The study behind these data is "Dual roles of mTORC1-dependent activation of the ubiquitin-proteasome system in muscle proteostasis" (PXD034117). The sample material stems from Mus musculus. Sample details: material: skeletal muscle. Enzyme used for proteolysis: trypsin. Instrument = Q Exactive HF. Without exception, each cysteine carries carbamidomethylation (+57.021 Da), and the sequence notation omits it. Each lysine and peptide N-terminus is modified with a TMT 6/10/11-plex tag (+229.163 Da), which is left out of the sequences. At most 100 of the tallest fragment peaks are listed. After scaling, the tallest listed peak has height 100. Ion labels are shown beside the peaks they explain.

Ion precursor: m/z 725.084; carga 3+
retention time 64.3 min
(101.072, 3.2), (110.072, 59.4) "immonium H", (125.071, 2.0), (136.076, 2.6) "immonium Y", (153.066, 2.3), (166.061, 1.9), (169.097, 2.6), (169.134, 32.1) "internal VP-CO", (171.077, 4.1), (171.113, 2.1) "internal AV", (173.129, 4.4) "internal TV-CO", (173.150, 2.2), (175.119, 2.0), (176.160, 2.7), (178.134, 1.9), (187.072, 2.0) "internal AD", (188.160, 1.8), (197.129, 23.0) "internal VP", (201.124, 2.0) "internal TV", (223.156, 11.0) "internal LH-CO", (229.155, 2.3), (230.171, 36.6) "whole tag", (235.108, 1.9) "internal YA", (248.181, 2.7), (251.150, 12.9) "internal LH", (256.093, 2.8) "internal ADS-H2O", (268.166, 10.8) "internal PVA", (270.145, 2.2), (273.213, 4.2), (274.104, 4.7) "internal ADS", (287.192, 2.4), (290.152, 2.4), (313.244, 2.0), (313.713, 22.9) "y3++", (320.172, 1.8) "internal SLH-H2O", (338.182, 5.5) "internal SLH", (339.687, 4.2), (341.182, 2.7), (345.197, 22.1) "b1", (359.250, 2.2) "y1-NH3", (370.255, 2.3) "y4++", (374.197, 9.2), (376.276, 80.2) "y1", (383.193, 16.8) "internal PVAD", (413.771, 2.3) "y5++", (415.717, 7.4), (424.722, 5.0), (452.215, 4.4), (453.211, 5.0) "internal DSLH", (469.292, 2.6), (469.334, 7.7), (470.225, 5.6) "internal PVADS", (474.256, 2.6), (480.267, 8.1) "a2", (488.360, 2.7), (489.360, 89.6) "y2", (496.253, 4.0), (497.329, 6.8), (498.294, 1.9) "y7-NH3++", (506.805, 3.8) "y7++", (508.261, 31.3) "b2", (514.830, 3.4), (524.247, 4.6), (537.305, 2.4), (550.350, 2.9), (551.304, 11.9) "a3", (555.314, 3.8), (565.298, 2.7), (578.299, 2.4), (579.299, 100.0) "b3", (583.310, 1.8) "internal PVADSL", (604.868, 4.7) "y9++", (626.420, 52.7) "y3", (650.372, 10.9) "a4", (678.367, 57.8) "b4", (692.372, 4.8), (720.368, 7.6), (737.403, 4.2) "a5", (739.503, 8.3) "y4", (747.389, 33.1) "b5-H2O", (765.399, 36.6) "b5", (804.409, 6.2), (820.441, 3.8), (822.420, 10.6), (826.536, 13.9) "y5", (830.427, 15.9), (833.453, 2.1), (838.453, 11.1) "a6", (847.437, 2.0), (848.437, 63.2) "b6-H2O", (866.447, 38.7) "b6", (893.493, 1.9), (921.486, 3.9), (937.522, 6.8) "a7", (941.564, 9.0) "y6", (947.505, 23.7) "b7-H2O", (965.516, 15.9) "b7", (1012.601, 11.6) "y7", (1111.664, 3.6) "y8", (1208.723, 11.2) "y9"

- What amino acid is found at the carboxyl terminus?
  It is lysine (K).

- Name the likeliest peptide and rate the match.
  DYAVSTVPVADSLHLK
Probability: 0.99